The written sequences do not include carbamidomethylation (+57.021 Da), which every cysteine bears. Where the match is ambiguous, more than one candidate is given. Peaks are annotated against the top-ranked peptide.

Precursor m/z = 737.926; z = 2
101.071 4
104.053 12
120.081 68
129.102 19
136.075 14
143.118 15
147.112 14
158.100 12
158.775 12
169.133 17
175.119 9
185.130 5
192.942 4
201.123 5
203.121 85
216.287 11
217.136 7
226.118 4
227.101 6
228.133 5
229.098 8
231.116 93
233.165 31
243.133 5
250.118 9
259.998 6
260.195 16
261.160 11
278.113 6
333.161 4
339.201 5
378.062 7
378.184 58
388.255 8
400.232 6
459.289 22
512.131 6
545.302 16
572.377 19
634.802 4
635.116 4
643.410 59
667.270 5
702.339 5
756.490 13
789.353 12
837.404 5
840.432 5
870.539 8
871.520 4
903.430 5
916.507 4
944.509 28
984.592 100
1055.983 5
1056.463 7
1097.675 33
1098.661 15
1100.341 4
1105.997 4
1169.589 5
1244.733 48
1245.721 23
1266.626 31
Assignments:
147.112	y1
260.195	y2
388.255	y3
459.289	y4
572.377	y5
643.410	y6
756.490	y7
870.539	y8
984.592	y9
1097.675	y10
1244.733	y11
231.116	b2
378.184	b3
129.102	y1-H2O
702.339	b6-NH3
203.121	a2
185.130	internal IA
228.133	internal IN
233.165	internal FI-CO
261.160	internal FI
101.071	Imm-Q
104.053	Imm-M
120.081	Imm-F
Proposed peptide: MVFINNIALAQIK (confidence 99%)
Chemical formula: C68H115N17O17S
Calculated monoisotopic mass: 1473.8378 Da
Explained intensity: 67%
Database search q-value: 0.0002

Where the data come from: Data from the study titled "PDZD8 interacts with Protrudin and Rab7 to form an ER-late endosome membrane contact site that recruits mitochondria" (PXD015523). Sample species: Homo sapiens. Digested with trypsin. Measurements were performed with Q Exactive Plus as the instrument. Fragments with a clear isotope pattern were recalculated as singly charged ions.